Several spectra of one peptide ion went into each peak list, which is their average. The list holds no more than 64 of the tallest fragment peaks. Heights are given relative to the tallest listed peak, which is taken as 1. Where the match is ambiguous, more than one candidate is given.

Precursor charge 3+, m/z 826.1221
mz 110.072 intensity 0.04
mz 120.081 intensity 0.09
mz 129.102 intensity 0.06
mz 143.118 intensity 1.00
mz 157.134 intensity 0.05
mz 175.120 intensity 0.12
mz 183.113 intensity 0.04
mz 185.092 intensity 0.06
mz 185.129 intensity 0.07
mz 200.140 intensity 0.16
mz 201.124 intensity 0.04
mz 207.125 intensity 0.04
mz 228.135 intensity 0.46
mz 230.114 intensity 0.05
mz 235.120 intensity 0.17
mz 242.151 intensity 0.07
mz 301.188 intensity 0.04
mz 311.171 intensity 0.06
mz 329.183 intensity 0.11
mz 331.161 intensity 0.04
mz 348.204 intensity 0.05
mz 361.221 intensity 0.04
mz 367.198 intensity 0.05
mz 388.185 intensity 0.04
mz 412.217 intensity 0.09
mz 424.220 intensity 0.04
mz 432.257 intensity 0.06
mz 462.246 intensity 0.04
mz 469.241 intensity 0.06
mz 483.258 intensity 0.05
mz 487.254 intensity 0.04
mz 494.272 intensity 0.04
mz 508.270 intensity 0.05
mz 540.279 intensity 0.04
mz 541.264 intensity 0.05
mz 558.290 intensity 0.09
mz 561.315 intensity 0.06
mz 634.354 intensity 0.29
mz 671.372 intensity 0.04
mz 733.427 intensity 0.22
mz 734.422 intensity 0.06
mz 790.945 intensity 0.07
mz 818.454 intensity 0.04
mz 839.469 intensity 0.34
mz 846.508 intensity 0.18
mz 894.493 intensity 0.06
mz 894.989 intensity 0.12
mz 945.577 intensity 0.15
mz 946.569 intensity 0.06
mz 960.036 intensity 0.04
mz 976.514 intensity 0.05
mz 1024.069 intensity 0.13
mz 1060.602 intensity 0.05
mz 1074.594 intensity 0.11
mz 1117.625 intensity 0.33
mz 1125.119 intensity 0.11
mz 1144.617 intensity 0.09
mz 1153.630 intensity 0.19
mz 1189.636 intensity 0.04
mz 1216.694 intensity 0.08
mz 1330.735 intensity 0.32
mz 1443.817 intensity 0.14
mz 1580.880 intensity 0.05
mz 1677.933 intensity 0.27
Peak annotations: 175.12 = y1 +R | 361.22 = y3 +SV | 432.26 = y4 +A | 634.35 = y6 +TT | 733.43 = y7 +V | 846.51 = y8 +L | 945.58 = y9 +V | 1060.60 = y10 +D | 1117.63 = y11 +G | 1216.69 = y12 +V | 1330.74 = y13 +N | 1443.82 = y14 +I | 1580.88 = y15 +H | 790.95 = y15^2+ | 1677.93 = y16 +P | 839.47 = y16^2+ | 960.04 = y18^2+ +IQ | 1024.07 = y20^2+ +GA | 1074.59 = y21^2+ +T | 1125.12 = y22^2+ +T | 1153.63 = y23^2+ +G | 228.14 = b2 +(cam)-IG | 329.18 = b3 +T | 487.25 = b5 +TG | 558.29 = b6 +A | 671.37 = b7 +I | 894.49 = y17-18^2+ | 894.99 = y17-17^2+ | 1144.62 = y23-18^2+ | 311.17 = b3-18 | 412.22 = b4-18 | 469.24 = b5-18 | 540.28 = b6-18 | 508.27 = b10-18^2+ | 143.12 = a1 | 200.14 = a2 | 301.19 = a3 | 157.13 = internal-AI-28 | 183.11 = internal-VT-18 | 185.13 = internal-AI | 201.12 = internal-VT | 207.13 = internal-PH-28 | 230.11 = internal-TGA | 235.12 = internal-PH | 242.15 = internal-IQ | 331.16 = internal-TTGA | 348.20 = internal-PHI | 462.25 = internal-PHIN | 561.32 = internal-PHINV | 110.07 = imm H | 734.42 = y7 iso1 | 946.57 = y9 iso1
Candidate: (cam)-IGTTGAIQPHINVGDVLVTTASVR
Confidence in the match: confident, 99%
Close rivals: none close
PTMs: carbamidomethylation on the N-terminus
Source protein: Uridine phosphorylase (udp, P12758)
Protein's organism: Escherichia coli
Order not shown by the fragments: S22-V23

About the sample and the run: Species: Escherichia coli. The experiment used HCD for fragmentation.